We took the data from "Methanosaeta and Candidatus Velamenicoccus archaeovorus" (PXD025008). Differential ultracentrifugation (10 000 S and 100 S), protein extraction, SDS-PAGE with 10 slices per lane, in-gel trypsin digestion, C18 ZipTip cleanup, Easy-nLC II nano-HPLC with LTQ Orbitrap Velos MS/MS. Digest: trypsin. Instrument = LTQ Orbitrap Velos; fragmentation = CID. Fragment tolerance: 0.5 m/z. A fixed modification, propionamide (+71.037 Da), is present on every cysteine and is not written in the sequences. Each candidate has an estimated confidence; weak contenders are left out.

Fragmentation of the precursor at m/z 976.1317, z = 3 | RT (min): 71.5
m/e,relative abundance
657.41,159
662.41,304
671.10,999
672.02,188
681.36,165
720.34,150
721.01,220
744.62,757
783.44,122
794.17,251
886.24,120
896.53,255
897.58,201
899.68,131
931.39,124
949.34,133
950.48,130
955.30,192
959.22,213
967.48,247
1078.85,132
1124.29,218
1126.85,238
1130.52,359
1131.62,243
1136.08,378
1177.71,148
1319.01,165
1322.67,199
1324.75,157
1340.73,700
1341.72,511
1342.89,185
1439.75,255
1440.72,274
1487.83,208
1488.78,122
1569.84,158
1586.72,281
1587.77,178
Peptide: ELITTVNDSGM[+15.9949]YVFPIYANTDFQSGK
Reliability: secure
Other contenders: none in contention
Molecular formula: C131H196N30O44S
Explained intensity: 68%
Bonds covered: 11 of 25
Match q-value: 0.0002
Measured neutral mass: 2925.373 Da
Residues the ladder does not order: E1-V6, D8-G10, Y12-V13, P15-I16, N19-T20, D21-Q23, S24-K26
Fragment matches:
ion	m/z
y12^2 or b12^2	671.10
y13^2	744.62
y12	1340.73
y12 M+1	1341.72
y10	1130.52
b14 or y14	1586.72
b13 M+1	1440.72
y8	896.53
b13	1439.75
y14^2 or b14^2	794.17
y9	967.48
y10 M+1	1131.62
y13	1487.83
b12-H2O or y12-H2O	1322.67
b23^2	1319.01
y6	681.36
b6	657.41
y14-NH3 or b14-NH3	1569.84
b13^2	720.34
b11	1177.71
y16^2	949.34
y19^2	1078.85
y13 M+1	1488.78